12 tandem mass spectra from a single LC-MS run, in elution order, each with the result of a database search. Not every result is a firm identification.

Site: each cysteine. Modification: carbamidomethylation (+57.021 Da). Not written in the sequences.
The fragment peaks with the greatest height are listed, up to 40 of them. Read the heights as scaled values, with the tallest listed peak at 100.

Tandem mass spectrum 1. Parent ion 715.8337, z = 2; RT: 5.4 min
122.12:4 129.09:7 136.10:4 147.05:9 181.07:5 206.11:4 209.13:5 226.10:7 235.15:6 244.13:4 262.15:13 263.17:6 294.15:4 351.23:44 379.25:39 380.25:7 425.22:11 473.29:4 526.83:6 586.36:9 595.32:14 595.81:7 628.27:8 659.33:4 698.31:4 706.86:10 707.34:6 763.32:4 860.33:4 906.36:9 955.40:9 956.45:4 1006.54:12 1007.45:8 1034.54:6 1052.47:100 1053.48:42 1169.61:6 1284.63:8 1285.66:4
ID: LGAHPGTEQDYDK
Confidence: 99%
Bonds covered: 8 of 12; Protein: Thiamine biosynthesis ATP pyrophosphatase-like protein (Nmar_0048, A9A539); Residues: 151-163; Neutral mass: 1429.653 Da; Order not shown by the fragments: G2-A3, G6-E8, Q9-D10
Ions assigned:
122.12 4 ?
129.09 7 y_1-H2O+
136.10 4 Imm-Y
147.05 9 y_1+
181.07 5 ?
206.11 4 ?
209.13 5 ?
226.10 7 ?
235.15 6 ?
244.13 4 y_2-H2O+
262.15 13 y_2+
263.17 6 ?
294.15 4 ?
351.23 44 a_4+
379.25 39 b_4+
380.25 7 b_4+ 13C
425.22 11 y_3+
473.29 4 ?
526.83 6 y_9++
586.36 9 y_10-H2O++
595.32 14 y_10++
595.81 7 ?
628.27 8 ?
659.33 4 y_12++
698.31 4 ?
706.86 10 precursor-H2O++
707.34 6 ?
763.32 4 b_8+
860.33 4 ?
906.36 9 ?
955.40 9 y_8+
956.45 4 y_8+ 13C
1006.54 12 b_10+
1007.45 8 b_10+ 13C
1034.54 6 y_9-H2O+
1052.47 100 y_9+
1053.48 42 y_9+ 13C
1169.61 6 b_11+
1284.63 8 b_12+
1285.66 4 b_12+ 13C

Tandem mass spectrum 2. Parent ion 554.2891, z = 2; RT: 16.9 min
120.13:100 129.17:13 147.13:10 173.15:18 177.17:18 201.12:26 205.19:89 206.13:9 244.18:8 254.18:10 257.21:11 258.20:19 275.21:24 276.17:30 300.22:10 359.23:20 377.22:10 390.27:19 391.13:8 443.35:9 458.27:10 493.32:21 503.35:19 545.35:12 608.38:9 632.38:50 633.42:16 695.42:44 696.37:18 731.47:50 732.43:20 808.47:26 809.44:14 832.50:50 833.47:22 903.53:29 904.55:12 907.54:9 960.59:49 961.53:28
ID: no reliable match
Neutral mass: 1106.564 Da

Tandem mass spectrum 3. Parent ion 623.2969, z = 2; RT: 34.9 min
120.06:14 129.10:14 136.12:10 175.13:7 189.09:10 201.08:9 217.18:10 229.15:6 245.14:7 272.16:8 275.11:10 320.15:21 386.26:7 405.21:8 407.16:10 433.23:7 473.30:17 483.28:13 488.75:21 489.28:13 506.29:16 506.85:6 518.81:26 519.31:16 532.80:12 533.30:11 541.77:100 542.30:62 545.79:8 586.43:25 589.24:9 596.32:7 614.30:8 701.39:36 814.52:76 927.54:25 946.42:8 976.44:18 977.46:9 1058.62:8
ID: unassigned
Neutral mass: 1244.579 Da

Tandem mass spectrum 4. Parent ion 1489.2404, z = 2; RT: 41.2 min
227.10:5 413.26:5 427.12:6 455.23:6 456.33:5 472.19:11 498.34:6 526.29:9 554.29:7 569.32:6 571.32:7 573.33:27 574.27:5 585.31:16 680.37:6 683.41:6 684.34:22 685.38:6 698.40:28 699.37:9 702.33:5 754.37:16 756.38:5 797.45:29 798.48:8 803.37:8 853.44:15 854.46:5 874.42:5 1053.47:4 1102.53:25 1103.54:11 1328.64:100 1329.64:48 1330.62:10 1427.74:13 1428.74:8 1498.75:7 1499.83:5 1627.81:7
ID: IIVGDAEVPEEVVEAVPEPMATEPAEEK
Confidence: 99%
Bonds covered: 14 of 27; Protein: Blue (Type 1) copper domain protein (Nmar_0185, A9A1W0); Residues: 180-207; Neutral mass: 2976.466 Da; Order not shown by the fragments: V3-D5, P9-V13, P17-E18, P19-M20, P24-K28
Ions assigned:
227.10 5 b_2+
413.26 5 ?
427.12 6 ?
455.23 6 ?
456.33 5 ?
472.19 11 ?
498.34 6 b_5+
526.29 9 ?
554.29 7 ?
569.32 6 b_6+
571.32 7 ?
573.33 27 y_5+
574.27 5 y_5+ 13C
585.31 16 ?
680.37 6 b_7-H2O+
683.41 6 ?
684.34 22 y_6-H2O+
685.38 6 ?
698.40 28 b_7+
699.37 9 b_7+ 13C
702.33 5 y_6+
754.37 16 ?
756.38 5 ?
797.45 29 b_8+
798.48 8 b_8+ 13C
803.37 8 y_7+
853.44 15 ?
854.46 5 ?
874.42 5 y_8+
1053.47 4 ?
1102.53 25 y_10+
1103.54 11 y_10+ 13C
1328.64 100 y_12+
1329.64 48 y_12+ 13C
1330.62 10 ?
1427.74 13 y_13+
1428.74 8 y_13+ 13C
1498.75 7 y_14+
1499.83 5 y_14+ 13C
1627.81 7 y_15+

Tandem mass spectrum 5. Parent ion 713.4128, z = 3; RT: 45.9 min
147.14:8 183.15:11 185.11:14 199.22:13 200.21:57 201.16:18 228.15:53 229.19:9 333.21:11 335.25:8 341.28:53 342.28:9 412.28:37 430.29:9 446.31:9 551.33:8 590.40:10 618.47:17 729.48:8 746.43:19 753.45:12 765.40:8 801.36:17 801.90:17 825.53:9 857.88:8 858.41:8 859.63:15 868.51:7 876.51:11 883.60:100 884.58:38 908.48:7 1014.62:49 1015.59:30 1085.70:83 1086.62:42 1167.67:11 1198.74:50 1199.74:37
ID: no peptide assigned
Neutral mass: 2137.217 Da

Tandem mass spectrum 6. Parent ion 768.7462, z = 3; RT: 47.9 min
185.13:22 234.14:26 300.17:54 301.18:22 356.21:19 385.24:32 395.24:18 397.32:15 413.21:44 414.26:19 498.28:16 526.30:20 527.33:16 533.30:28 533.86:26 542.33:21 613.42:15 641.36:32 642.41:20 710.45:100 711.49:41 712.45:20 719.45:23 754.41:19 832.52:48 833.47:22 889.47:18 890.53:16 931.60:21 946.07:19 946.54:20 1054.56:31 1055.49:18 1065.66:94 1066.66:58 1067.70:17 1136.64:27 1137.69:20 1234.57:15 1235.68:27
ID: PSDIIDIANDLAPEHLEIISK picked at isotope +1
Confidence: 90%
Bonds covered: 10 of 20; Neutral mass: 2303.217 Da (M+1 peak); Order not shown by the fragments: P1-S2, A8-D10, P13-I19, S20-K21
Ions assigned:
185.13 22 b_2+
234.14 26 y_2+
300.17 54 b_3+
301.18 22 ?
356.21 19 ?
385.24 32 a_4+
395.24 18 b_4-H2O+
397.32 15 ?
413.21 44 b_4+
414.26 19 ?
498.28 16 ?
526.30 20 b_5+
527.33 16 ?
533.30 28 y_9++
533.86 26 ?
542.33 21 ?
613.42 15 ?
641.36 32 b_6+
642.41 20 ?
710.45 100 ?
711.49 41 ?
712.45 20 ?
719.45 23 ?
754.41 19 b_7+
832.52 48 ?
833.47 22 ?
889.47 18 y_16++
890.53 16 ?
931.60 21 ?
946.07 19 y_17++
946.54 20 ?
1054.56 31 b_10+
1055.49 18 b_10+ 13C
1065.66 94 y_9+
1066.66 58 y_9+ 13C
1067.70 17 ?
1136.64 27 y_10+
1137.69 20 y_10+ 13C
1234.57 15 ?
1235.68 27 ?

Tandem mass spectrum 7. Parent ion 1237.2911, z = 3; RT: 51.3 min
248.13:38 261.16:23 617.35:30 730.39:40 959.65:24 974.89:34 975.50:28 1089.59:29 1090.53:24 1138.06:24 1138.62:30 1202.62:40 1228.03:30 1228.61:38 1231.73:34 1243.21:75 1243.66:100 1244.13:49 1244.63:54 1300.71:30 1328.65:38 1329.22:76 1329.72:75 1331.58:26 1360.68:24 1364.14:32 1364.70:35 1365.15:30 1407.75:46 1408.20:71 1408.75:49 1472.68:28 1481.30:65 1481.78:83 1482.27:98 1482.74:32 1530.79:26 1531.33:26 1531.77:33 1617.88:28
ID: LFETGTVFSAGNPISETINLSGISAHQDANFTEIK picked at isotope +1
Confidence: 90%
Bonds covered: 11 of 34; Neutral mass: 3708.851 Da (M+1 peak); Order not shown by the fragments: L1-F2, E3-V7, G11-N12, P13-I14, S15-L20, G22-I23, S24-A25, H26-K35
Ions assigned:
248.13 38 ?
261.16 23 b_2+
617.35 30 ?
730.39 40 y_20+++ or b_7-H2O+
959.65 24 ?
974.89 34 ?
975.50 28 ?
1089.59 29 ?
1090.53 24 ?
1138.06 24 y_21++
1138.62 30 ?
1202.62 40 y_10+
1228.03 30 ?
1228.61 38 ?
1231.73 34 ?
1243.21 75 y_23++
1243.66 100 ?
1244.13 49 ?
1244.63 54 ?
1300.71 30 ?
1328.65 38 y_25++
1329.22 76 ?
1329.72 75 ?
1331.58 26 ?
1360.68 24 y_12+
1364.14 32 y_26++
1364.70 35 ?
1365.15 30 ?
1407.75 46 y_27++
1408.20 71 ?
1408.75 49 ?
1472.68 28 y_28-NH3++ or y_28-H2O++
1481.30 65 y_28++
1481.78 83 ?
1482.27 98 ?
1482.74 32 ?
1530.79 26 y_14+
1531.33 26 ?
1531.77 33 ?
1617.88 28 y_15+

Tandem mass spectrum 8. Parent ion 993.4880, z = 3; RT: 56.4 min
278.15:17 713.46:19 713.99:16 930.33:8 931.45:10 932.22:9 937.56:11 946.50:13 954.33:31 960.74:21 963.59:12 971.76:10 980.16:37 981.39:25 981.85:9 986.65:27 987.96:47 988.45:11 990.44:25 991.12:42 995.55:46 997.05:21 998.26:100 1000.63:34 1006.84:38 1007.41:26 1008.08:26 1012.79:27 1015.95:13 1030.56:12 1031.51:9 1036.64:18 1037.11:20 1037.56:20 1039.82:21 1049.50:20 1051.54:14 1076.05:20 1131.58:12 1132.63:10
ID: no confident match
Neutral mass: 2977.442 Da

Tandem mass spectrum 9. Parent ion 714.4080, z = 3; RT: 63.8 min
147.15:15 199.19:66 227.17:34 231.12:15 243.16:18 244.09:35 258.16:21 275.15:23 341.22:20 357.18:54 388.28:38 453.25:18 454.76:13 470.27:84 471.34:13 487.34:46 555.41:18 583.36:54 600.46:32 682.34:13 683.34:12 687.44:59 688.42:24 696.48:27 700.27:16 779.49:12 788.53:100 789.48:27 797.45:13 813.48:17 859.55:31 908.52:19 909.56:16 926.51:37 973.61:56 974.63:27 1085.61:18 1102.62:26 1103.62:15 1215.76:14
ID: IINEIITELENATSIVIQK
Confidence: 99%
Bonds covered: 17 of 18; Protein: Response regulator receiver protein (Nmar_0465, A9A175); Residues: 109-127; Neutral mass: 2140.202 Da; Order not shown by the fragments: none
Ions assigned:
147.15 15 y_1+
199.19 66 a_2+
227.17 34 b_2+
231.12 15 ?
243.16 18 ?
244.09 35 y_4++
258.16 21 y_2-NH3+
275.15 23 y_2+
341.22 20 b_3+
357.18 54 ?
388.28 38 y_3+
453.25 18 b_4-NH3+
454.76 13 ?
470.27 84 b_4+
471.34 13 b_4+ 13C
487.34 46 y_4+
555.41 18 a_5+
583.36 54 b_5+
600.46 32 y_5+
682.34 13 ?
683.34 12 ?
687.44 59 y_6+
688.42 24 y_6+ 13C
696.48 27 b_6+
700.27 16 ?
779.49 12 b_7-H2O+
788.53 100 y_7+
789.48 27 y_7+ 13C
797.45 13 b_7+
813.48 17 ?
859.55 31 y_8+
908.52 19 b_8-H2O+
909.56 16 ?
926.51 37 b_8+
973.61 56 y_9+
974.63 27 y_9+ 13C
1085.61 18 y_10-NH3+
1102.62 26 y_10+
1103.62 15 y_10+ 13C
1215.76 14 y_11+

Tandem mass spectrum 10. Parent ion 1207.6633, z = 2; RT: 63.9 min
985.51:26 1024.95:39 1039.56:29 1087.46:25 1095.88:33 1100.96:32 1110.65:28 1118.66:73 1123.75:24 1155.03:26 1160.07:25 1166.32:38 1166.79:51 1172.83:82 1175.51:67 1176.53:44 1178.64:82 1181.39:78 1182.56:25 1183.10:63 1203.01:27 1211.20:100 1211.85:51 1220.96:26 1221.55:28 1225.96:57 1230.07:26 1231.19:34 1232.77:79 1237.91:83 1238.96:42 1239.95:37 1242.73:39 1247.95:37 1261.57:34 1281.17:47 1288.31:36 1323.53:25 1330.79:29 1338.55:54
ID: VGATCAGLVADMQILSLQIAALAK
Confidence: 60%
Neutral mass: 2413.312 Da
Ions assigned:
985.51 26 ?
1024.95 39 ?
1039.56 29 ?
1087.46 25 ?
1095.88 33 ?
1100.96 32 ?
1110.65 28 ?
1118.66 73 ?
1123.75 24 y_11-NH3+
1155.03 26 ?
1160.07 25 ?
1166.32 38 ?
1166.79 51 ?
1172.83 82 ?
1175.51 67 ?
1176.53 44 ?
1178.64 82 ?
1181.39 78 ?
1182.56 25 ?
1183.10 63 ?
1203.01 27 ?
1211.20 100 ?
1211.85 51 ?
1220.96 26 ?
1221.55 28 ?
1225.96 57 ?
1230.07 26 ?
1231.19 34 ?
1232.77 79 ?
1237.91 83 ?
1238.96 42 ?
1239.95 37 ?
1242.73 39 ?
1247.95 37 ?
1261.57 34 ?
1281.17 47 ?
1288.31 36 ?
1323.53 25 ?
1330.79 29 ?
1338.55 54 ?

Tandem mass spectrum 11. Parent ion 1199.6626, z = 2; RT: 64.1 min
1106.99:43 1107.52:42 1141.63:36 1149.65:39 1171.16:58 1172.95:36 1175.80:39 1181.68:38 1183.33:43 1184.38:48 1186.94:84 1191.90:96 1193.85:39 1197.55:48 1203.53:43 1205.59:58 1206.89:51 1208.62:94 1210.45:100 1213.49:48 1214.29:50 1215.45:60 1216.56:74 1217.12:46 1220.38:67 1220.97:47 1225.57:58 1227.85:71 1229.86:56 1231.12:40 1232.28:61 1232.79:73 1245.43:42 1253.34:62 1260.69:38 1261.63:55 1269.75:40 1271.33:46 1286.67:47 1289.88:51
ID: no reliable match
Neutral mass: 2397.311 Da

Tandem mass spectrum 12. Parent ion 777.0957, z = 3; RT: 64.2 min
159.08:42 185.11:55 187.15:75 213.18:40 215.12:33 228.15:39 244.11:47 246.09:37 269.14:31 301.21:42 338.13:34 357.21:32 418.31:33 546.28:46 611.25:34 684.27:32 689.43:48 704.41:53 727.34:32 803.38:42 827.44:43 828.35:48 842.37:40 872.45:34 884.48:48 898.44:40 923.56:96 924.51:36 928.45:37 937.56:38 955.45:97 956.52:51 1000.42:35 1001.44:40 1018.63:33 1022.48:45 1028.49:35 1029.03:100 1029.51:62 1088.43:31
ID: IDDPVALFLVDINTVTANLTGK
Confidence: 35%
Competing matches: RLTIFINSGLEDNLGEVTIPK (5%)
More than one peptide fits the precursor and some of the fragments.
Neutral mass: 2328.265 Da
Ions assigned (first sequence):
159.08 42 ?
185.11 55 ?
187.15 75 ?
213.18 40 ?
215.12 33 ?
228.15 39 ?
244.11 47 ?
246.09 37 ?
269.14 31 ?
301.21 42 ?
338.13 34 ?
357.21 32 ?
418.31 33 y_4+
546.28 46 ?
611.25 34 b_6+
684.27 32 ?
689.43 48 ?
704.41 53 y_7+
727.34 32 ?
803.38 42 y_8+
827.44 43 ?
828.35 48 ?
842.37 40 ?
872.45 34 ?
884.48 48 ?
898.44 40 ?
923.56 96 ?
924.51 36 ?
928.45 37 ?
937.56 38 ?
955.45 97 ?
956.52 51 ?
1000.42 35 ?
1001.44 40 ?
1018.63 33 y_10+
1022.48 45 ?
1028.49 35 ?
1029.03 100 ?
1029.51 62 ?
1088.43 31 ?

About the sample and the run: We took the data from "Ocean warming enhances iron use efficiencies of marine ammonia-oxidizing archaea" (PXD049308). Derived from Nitrosopumilus maritimus SCM1. Conditions of this sample: strain: SCM1; material: whole cells; medium: trace metal clean medium with 1 mM ammonia. The digest was prepared with trypsin. MS instrument: Orbitrap Fusion. The fragment scans are low resolution (about ±0.5 m/z).